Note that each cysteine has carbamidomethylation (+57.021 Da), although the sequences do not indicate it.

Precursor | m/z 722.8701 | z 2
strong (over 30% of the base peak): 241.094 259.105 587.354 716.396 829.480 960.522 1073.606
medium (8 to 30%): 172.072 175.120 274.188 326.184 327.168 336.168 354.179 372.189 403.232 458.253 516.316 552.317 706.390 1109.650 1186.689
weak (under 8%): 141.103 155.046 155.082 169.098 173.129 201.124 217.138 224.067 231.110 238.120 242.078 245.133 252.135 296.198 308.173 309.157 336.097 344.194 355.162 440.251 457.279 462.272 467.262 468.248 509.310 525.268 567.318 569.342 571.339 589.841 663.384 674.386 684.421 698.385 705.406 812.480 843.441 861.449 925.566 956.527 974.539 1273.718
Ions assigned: none made
ID: no reliable match

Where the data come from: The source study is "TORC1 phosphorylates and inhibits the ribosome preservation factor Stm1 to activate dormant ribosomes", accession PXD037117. The study's record names Saccharomyces cerevisiae and Homo sapiens. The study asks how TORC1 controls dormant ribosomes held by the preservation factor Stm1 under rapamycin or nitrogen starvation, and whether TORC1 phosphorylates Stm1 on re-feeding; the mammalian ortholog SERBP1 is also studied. The sample: extract: phosphopeptides (Fe(III)-IMAC enrichment). MS/MS acquired on Orbitrap Fusion Lumos.